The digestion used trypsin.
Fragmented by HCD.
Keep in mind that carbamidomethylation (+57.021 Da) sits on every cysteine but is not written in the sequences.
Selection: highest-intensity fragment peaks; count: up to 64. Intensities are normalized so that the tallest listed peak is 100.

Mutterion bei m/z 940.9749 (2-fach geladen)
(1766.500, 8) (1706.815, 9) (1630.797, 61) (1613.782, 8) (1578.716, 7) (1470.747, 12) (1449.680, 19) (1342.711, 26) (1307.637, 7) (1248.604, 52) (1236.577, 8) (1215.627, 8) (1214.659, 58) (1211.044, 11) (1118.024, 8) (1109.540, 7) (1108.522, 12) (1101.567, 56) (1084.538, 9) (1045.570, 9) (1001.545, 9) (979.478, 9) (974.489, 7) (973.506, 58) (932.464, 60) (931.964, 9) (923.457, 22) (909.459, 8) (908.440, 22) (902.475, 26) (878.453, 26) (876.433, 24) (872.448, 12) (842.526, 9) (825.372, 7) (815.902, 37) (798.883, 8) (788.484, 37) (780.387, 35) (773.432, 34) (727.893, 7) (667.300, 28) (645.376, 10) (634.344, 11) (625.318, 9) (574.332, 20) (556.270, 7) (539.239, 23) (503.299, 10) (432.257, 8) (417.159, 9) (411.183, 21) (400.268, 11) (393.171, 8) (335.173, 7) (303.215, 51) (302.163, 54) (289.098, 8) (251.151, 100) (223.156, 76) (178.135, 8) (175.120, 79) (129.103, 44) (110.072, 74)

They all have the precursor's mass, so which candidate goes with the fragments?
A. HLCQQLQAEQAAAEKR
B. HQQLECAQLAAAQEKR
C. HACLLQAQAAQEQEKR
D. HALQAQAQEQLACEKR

It is A, HLCQQLQAEQAAAEKR. The number of matched b and y ions is 29 for A, 9 for B, 7 for C and 8 for D.

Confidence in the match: 99%
Marked peaks: 110.07 [imm. H] | 175.12 [y_1] | 223.16 [a_2] | 251.15 [b_2] | 289.10 [int(CQ)] | 303.22 [y_2] | 393.17 [b_3-H2O] | 411.18 [b_3] | 417.16 [int(CQQ)] | 432.26 [y_3] | 503.30 [y_4] | 539.24 [b_4] | 574.33 [y_5] | 645.38 [y_6] | 667.30 [b_5] | 773.43 [y_7] | 780.39 [b_6] | 815.90 [y_14++] | 872.45 [y_15++] | 902.48 [y_8] | 908.44 [b_7] | 931.96 [parent-H2O++] | 932.46 [parent-NH3++] | 973.51 [y_9] | 979.48 [b_8] | 1084.54 [y_10-NH3] | 1101.57 [y_10] | 1108.52 [b_9] | 1214.66 [y_11] | 1236.58 [b_10] | 1307.64 [b_11] | 1342.71 [y_12] | 1449.68 [b_13] | 1470.75 [y_13] | 1578.72 [b_14] | 1613.78 [y_14-NH3] | 1630.80 [y_14] | 1706.82 [b_15]